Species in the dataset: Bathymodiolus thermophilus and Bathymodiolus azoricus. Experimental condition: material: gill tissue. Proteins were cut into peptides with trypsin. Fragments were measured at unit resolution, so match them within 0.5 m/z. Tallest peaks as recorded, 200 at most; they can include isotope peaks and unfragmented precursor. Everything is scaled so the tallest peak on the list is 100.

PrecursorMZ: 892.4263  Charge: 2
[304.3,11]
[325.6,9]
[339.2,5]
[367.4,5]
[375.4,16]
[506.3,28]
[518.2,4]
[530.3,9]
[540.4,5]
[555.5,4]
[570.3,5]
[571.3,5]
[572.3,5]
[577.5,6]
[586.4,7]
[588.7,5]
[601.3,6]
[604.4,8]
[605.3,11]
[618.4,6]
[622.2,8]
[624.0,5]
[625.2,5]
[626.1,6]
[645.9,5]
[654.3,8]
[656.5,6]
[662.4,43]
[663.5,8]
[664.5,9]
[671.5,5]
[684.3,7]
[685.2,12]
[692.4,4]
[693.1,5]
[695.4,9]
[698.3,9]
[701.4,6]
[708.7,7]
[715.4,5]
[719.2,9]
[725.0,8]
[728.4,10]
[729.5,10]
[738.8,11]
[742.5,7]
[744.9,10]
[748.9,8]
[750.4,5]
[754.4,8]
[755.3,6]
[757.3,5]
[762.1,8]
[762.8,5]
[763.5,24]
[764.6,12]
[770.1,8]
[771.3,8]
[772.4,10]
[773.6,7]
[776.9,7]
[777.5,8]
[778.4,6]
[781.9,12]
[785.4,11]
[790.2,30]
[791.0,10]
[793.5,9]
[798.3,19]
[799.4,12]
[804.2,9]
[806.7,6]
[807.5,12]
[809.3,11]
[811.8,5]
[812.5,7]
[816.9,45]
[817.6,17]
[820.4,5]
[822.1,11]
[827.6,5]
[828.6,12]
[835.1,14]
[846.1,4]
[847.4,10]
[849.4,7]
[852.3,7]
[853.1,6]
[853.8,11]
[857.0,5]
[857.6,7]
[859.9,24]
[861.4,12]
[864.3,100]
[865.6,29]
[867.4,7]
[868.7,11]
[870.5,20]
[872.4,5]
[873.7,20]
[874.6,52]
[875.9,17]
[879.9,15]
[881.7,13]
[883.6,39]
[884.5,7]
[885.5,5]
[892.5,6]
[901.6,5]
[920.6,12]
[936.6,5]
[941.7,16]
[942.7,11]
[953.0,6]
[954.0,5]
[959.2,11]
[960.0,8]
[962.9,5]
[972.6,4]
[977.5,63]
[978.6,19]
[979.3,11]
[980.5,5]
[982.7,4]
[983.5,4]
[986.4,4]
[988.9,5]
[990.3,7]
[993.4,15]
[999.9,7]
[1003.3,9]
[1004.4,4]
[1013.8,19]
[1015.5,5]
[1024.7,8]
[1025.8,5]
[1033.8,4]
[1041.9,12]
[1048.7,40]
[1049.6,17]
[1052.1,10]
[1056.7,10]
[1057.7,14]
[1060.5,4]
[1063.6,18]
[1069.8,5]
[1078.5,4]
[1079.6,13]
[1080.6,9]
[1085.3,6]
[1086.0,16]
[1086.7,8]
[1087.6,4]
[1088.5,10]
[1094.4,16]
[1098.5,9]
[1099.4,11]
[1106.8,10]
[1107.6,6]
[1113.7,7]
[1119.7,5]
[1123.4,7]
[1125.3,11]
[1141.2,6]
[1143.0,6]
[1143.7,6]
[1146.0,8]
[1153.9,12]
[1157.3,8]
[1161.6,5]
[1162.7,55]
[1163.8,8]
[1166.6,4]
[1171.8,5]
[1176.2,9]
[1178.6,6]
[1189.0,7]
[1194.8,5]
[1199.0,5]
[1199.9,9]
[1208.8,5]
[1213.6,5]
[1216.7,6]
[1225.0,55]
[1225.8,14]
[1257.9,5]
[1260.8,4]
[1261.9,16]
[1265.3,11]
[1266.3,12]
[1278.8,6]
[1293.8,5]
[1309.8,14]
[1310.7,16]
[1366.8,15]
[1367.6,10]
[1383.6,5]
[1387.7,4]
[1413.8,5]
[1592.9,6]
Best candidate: WGSSGFNALTTGVMAER
Assignment confidence: 0.99
Lower-ranked matches: -
Modified residues: none
Molecular formula: C77H118N22O25S
Monoisotopic mass: 1782.8359 Da
Explained intensity: 27%
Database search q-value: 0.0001
Order taken from the database: W1-S4, E16-R17
Fragment matches:
y2+ 304.3
y3+ 375.4
y4+ 506.3
b6-H2O+ 604.4
y5+ 605.3
b6+ 622.2
y6+ 662.4
y6+ iso1 663.5
b7-NH3+ 719.2
y7+ 763.5
y7+ iso1 764.6
b8+ 807.5
y8+ 864.3
parent-H2O++ 883.6
b9+ 920.6
y9+ 977.5
y9+ iso1 978.6
y10+ 1048.7
y10+ iso1 1049.6
b12-H2O+ 1161.6
y11+ 1162.7
y11+ iso1 1163.8
b13+ 1278.8
y12+ 1309.8
y13+ 1366.8
y13+ iso1 1367.6